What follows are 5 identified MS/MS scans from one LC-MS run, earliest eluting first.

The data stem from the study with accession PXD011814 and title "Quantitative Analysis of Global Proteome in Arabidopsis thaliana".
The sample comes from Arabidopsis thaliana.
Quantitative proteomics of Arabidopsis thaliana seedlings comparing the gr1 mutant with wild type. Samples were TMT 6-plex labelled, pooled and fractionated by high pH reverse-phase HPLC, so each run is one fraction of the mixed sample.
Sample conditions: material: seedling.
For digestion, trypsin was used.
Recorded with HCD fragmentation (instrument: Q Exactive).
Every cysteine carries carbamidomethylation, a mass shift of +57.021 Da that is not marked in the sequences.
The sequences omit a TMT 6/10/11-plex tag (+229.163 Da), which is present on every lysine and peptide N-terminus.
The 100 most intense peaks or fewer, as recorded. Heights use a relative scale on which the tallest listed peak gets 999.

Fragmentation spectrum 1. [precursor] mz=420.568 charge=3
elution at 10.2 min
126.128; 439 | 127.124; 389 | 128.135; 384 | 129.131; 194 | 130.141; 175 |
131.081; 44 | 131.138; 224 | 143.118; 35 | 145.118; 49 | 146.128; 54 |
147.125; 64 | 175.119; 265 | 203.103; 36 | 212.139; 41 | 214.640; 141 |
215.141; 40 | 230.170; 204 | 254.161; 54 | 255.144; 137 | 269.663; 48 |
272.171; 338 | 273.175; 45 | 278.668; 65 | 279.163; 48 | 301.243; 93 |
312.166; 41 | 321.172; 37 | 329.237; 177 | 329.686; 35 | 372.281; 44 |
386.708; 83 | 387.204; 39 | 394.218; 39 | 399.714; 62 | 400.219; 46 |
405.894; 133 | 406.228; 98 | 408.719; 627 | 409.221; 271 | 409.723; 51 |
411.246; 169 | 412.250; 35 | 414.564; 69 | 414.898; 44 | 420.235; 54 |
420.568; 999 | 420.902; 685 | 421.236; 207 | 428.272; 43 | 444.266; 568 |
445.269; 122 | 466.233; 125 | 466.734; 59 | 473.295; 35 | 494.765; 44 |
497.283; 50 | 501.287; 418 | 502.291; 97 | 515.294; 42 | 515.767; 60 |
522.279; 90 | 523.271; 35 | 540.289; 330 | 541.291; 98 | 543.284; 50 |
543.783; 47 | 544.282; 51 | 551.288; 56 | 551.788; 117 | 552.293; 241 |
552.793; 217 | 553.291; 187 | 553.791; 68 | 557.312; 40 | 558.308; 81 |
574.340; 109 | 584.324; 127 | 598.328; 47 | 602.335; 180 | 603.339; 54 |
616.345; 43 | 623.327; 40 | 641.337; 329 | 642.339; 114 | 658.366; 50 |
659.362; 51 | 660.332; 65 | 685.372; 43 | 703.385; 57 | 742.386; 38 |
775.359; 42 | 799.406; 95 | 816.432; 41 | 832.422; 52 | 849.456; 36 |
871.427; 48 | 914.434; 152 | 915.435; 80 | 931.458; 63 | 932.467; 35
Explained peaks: {"126.13": "reporter ion", "127.12": "reporter ion", "128.14": "reporter ion", "129.13": "reporter ion", "130.14": "reporter ion", "131.14": "reporter ion", "175.12": "y(1)", "203.10": "internal TT", "214.64": "y(3) 2+", "215.14": "y(3) 2+ M+1", "230.17": "whole tag", "254.16": "y(2)-H2O", "255.14": "y(2)-NH3", "272.17": "y(2)", "273.18": "y(2) M+1", "279.16": "y(4) 2+", "301.24": "a(1)", "321.17": "y(5)-NH3 2+", "329.24": "b(1)", "329.69": "y(5) 2+", "399.71": "y(7)-H2O 2+", "400.22": "y(7)-H2O 2+ M+1", "408.72": "y(7) 2+", "409.22": "y(7) 2+ M+1", "409.72": "y(7) 2+ M+2", "411.25": "y(3)-NH3", "412.25": "y(3)-NH3 M+1", "414.56": "precursor-H2O 3+", "414.90": "precursor-H2O 3+ M+1", "420.57": "precursor 3+", "420.90": "precursor 3+ M+1", "421.24": "precursor 3+ M+2", "428.27": "y(3)", "444.27": "b(2)", "445.27": "b(2) M+1", "466.23": "y(8) 2+", "466.73": "y(8) 2+ M+1", "473.30": "a(3)", "494.77": "b(7) 2+", "501.29": "b(3)", "502.29": "b(3) M+1", "540.29": "y(4)-NH3", "541.29": "y(4)-NH3 M+1", "557.31": "y(4)", "574.34": "a(4)", "584.32": "b(4)-H2O", "602.34": "b(4)", "603.34": "b(4) M+1", "641.34": "y(5)-NH3", "642.34": "y(5)-NH3 M+1", "658.37": "y(5)", "685.37": "b(5)-H2O", "703.39": "b(5)", "742.39": "y(6)-NH3", "799.41": "y(7)-NH3", "816.43": "y(7)", "832.42": "b(6)", "914.43": "y(8)-NH3", "915.44": "y(8)-NH3 M+1", "931.46": "y(8)", "932.47": "y(8) M+1"}
Likeliest peptide: VN[+0.9840]GTTERPR (99%)
Neutral mass: 1258.682 Da

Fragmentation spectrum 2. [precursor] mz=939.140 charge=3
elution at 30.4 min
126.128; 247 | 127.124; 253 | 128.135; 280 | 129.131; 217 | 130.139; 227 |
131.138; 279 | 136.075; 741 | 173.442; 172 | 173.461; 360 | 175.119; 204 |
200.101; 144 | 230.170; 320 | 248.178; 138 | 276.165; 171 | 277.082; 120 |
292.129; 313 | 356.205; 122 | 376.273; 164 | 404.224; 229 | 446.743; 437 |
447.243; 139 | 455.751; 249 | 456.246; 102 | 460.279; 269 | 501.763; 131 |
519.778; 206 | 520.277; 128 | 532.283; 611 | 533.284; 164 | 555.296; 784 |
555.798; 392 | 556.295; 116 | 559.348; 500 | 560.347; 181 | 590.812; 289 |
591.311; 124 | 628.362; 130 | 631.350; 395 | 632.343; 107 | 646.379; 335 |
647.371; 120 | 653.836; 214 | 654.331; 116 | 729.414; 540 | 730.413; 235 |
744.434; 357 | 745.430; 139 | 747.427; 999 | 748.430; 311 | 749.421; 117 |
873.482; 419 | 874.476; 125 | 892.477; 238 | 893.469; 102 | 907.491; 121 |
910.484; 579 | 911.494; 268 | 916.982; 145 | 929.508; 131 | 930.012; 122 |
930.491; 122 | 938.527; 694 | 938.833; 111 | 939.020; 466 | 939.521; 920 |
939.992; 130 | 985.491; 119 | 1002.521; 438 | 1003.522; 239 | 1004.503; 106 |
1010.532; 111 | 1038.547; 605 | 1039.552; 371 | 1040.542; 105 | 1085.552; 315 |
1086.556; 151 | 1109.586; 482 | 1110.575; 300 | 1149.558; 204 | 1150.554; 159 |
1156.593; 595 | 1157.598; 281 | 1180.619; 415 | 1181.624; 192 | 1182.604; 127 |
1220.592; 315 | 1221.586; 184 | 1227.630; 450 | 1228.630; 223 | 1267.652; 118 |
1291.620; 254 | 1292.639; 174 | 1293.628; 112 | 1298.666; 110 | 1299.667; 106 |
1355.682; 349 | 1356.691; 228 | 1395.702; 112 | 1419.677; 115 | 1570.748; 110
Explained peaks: {"126.13": "reporter ion", "127.12": "reporter ion", "128.14": "reporter ion", "129.13": "reporter ion", "130.14": "reporter ion", "131.14": "reporter ion", "136.08": "imm. Y", "175.12": "y(1)", "200.10": "internal QA", "230.17": "whole tag", "276.17": "y(2)", "277.08": "internal M[+15.9949]E", "292.13": "internal YQ", "404.22": "y(3)", "460.28": "b(2)", "501.76": "y(8) 2+", "532.28": "y(4)", "533.28": "y(4) M+1", "559.35": "b(3)", "560.35": "b(3) M+1", "628.36": "b(4)-H2O", "631.35": "y(5)", "646.38": "b(4)", "729.41": "b(5)-H2O", "730.41": "b(5)-H2O M+1", "744.43": "y(6)", "745.43": "y(6) M+1", "747.43": "b(5)", "748.43": "b(5) M+1", "873.48": "y(7)", "892.48": "b(6)-H2O", "910.48": "b(6)", "911.49": "b(6) M+1", "985.49": "y(8)-NH3", "1002.52": "y(8)", "1003.52": "y(8) M+1", "1038.55": "b(7)", "1039.55": "b(7) M+1", "1085.55": "y(9)-CH4SO", "1086.56": "y(9)-CH4SO M+1", "1109.59": "b(8)", "1149.56": "y(9)", "1150.55": "y(9) M+1", "1156.59": "y(10)-CH4SO", "1157.60": "y(10)-CH4SO M+1", "1180.62": "b(9)", "1181.62": "b(9) M+1", "1220.59": "y(10)", "1221.59": "y(10) M+1", "1227.63": "y(11)-CH4SO", "1228.63": "y(11)-CH4SO M+1", "1267.65": "b(10)", "1291.62": "y(11)", "1298.67": "y(12)-CH4SO", "1299.67": "y(12)-CH4SO M+1", "1355.68": "y(13)-CH4SO", "1356.69": "y(13)-CH4SO M+1", "1395.70": "b(12)", "1419.68": "y(13)"}
Likeliest peptide: MVVSTYQAASGAGAAAM[+15.9949]EELVQQTR selected as M+1 (99%)
Neutral mass: 2814.398 Da (M+1 peak)

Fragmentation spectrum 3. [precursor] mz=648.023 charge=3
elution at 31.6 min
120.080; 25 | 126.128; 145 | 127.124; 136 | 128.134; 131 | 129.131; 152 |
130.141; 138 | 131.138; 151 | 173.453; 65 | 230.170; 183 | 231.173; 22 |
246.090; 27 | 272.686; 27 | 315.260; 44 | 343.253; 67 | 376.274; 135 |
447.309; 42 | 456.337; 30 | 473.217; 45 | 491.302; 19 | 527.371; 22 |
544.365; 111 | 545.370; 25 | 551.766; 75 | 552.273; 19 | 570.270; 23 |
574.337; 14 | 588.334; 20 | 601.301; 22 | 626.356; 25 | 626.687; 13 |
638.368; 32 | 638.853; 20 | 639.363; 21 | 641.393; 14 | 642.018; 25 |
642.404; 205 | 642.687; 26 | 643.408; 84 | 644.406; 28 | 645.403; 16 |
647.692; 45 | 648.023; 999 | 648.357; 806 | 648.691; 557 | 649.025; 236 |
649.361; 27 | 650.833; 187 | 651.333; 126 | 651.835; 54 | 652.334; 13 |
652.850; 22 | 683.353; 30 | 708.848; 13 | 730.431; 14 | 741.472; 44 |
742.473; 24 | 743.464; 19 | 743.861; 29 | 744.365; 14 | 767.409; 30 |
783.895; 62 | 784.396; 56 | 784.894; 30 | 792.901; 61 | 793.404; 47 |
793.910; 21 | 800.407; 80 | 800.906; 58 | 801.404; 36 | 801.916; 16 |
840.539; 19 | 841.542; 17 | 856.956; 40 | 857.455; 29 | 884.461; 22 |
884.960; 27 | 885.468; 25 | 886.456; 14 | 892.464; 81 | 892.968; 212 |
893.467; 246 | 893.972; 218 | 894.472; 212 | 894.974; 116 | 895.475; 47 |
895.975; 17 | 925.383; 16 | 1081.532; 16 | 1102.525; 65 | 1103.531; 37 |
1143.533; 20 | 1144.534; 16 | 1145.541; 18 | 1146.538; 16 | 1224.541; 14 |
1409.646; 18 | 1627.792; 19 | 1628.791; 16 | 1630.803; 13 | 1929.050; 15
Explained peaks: {"120.08": "imm. F", "126.13": "reporter ion", "127.12": "reporter ion", "128.13": "reporter ion", "129.13": "reporter ion", "130.14": "reporter ion", "131.14": "reporter ion", "230.17": "whole tag", "231.17": "whole tag M+1", "315.26": "a(1)", "343.25": "b(1)", "376.27": "y(1)", "456.34": "b(2)", "491.30": "y(2)", "527.37": "b(3)", "551.77": "y(7) 2+", "552.27": "y(7) 2+ M+1", "601.30": "y(8) 2+", "638.37": "y(3)", "642.02": "precursor-H2O 3+", "642.40": "b(4)", "643.41": "b(4) M+1", "648.02": "precursor 3+", "648.36": "precursor 3+ M+1", "648.69": "precursor 3+ M+2", "649.03": "precursor 3+ M+3", "650.83": "y(9) 2+", "651.33": "y(9) 2+ M+1", "651.84": "y(9) 2+ M+2", "652.33": "y(9) 2+ M+3", "741.47": "b(5)", "742.47": "b(5) M+1", "743.86": "y(11) 2+", "744.37": "y(11) 2+ M+1", "767.41": "y(4)", "800.41": "y(12) 2+", "800.91": "y(12) 2+ M+1", "801.40": "y(12) 2+ M+2", "840.54": "b(6)", "841.54": "b(6) M+1", "1102.53": "y(7)", "1103.53": "y(7) M+1"}
Likeliest peptide: IIADVVPSEEFDK with a sodium ion in place of a proton (+21.982 Da) (unlocalised) (90%)
Neutral mass: 1941.047 Da

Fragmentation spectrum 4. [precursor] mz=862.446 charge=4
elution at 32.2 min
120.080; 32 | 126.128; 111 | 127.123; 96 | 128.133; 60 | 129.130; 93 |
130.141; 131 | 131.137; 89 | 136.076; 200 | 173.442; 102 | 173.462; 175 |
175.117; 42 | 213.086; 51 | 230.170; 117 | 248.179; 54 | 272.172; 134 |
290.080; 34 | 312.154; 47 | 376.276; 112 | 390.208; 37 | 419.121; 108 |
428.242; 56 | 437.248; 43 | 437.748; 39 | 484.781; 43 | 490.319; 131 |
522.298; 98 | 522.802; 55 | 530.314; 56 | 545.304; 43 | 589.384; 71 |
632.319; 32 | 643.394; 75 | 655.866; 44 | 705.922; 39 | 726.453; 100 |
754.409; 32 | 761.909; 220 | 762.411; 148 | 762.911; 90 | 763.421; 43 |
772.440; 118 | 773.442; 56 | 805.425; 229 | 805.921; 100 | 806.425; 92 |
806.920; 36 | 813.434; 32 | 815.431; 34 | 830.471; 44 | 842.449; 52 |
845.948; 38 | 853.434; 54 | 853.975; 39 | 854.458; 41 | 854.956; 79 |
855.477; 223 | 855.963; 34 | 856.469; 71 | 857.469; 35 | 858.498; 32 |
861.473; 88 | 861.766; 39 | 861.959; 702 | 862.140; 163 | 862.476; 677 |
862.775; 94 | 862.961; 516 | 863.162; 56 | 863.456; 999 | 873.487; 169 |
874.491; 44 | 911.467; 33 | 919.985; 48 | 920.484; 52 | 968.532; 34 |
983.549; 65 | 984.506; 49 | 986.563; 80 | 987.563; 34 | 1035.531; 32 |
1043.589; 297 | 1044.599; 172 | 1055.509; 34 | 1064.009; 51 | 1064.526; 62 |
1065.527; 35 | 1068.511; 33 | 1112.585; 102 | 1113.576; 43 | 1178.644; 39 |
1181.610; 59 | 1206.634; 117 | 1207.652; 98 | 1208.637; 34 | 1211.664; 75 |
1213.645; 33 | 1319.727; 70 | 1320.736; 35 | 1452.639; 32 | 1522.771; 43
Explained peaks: {"126.13": "reporter ion", "127.12": "reporter ion", "128.13": "reporter ion", "129.13": "reporter ion", "130.14": "reporter ion", "131.14": "reporter ion", "136.08": "imm. Y", "213.09": "internal PD", "230.17": "whole tag", "290.08": "internal CE", "312.15": "internal PDV", "376.28": "y(1)", "419.12": "internal CEE", "428.24": "y(5) 2+", "490.32": "y(2)", "530.31": "b(3)", "589.38": "y(3)", "643.39": "b(4)", "655.87": "y(9) 2+", "726.45": "y(4)", "761.91": "y(11) 2+", "762.41": "y(11) 2+ M+1", "762.91": "y(11) 2+ M+2", "772.44": "b(5)", "773.44": "b(5) M+1", "805.43": "y(12) 2+", "805.92": "y(12) 2+ M+1", "806.43": "y(12) 2+ M+2", "806.92": "y(12) 2+ M+3", "845.95": "y(13)-H2O 2+", "854.96": "y(13) 2+", "855.48": "y(5)", "856.47": "b(6)-NH3", "857.47": "b(6)-NH3 M+1", "873.49": "b(6)", "874.49": "b(6) M+1", "983.55": "y(6)", "986.56": "b(7)", "987.56": "b(7) M+1", "1043.59": "b(8)", "1044.60": "b(8) M+1", "1055.51": "y(16)-NH3 2+", "1064.01": "y(16) 2+", "1112.59": "y(7)", "1206.63": "b(9)", "1211.66": "y(8)", "1319.73": "b(10)", "1320.74": "b(10) M+1"}
Likeliest peptide: QATLETLGYLCEEVSPDVVEQEHVNK selected as M+1 (99%)
Protein match: Importin subunit beta-1 (KPNB1, Q9FJD4) | Neutral mass: 3445.755 Da (M+1 peak)

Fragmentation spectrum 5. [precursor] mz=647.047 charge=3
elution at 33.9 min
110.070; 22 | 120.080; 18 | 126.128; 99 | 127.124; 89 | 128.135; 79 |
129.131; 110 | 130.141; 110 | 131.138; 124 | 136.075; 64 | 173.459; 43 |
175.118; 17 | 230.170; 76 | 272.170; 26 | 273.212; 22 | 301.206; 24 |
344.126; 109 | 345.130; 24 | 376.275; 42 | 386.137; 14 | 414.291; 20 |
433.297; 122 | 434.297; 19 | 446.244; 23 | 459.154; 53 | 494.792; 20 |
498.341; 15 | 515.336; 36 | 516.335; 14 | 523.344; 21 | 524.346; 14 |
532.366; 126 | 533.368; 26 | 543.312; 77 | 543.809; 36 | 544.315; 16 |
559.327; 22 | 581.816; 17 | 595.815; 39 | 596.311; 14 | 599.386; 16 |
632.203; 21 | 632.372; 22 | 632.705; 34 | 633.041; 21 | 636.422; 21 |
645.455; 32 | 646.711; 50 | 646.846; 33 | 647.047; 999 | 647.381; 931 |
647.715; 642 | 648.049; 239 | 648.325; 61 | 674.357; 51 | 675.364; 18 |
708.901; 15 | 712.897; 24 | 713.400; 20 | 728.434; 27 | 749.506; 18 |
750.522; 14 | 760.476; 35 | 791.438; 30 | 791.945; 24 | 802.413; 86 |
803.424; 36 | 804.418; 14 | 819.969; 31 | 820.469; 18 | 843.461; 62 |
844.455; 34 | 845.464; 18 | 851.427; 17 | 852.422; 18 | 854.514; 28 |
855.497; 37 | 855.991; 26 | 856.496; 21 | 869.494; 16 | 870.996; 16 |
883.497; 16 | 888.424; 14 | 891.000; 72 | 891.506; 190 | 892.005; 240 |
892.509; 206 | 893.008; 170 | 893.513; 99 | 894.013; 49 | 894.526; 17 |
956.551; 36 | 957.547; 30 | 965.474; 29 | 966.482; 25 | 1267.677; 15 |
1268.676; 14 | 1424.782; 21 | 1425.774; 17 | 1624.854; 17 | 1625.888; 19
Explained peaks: {"120.08": "imm. F", "126.13": "reporter ion", "127.12": "reporter ion", "128.14": "reporter ion", "129.13": "reporter ion", "130.14": "reporter ion", "131.14": "reporter ion", "230.17": "whole tag", "273.21": "a(1)", "301.21": "b(1)", "376.28": "y(1)", "414.29": "b(2)", "515.34": "b(3)", "516.34": "b(3) M+1", "523.34": "y(2)", "524.35": "y(2) M+1", "543.31": "y(7) 2+", "543.81": "y(7) 2+ M+1", "544.32": "y(7) 2+ M+2", "636.42": "y(3)", "647.05": "precursor 3+", "647.38": "precursor 3+ M+1", "647.72": "precursor 3+ M+2", "648.05": "precursor 3+ M+3", "712.90": "y(10) 2+", "713.40": "y(10) 2+ M+1", "749.51": "y(4)", "819.97": "y(12) 2+", "820.47": "y(12) 2+ M+1", "854.51": "b(6)", "883.50": "y(5)-NH3", "1424.78": "y(10)", "1425.77": "y(10) M+1"}
Likeliest peptide: ALTPLEQGEILFK, carrying a sodium ion in place of a proton (+21.982 Da) at an undetermined site (90%)
Neutral mass: 1938.119 Da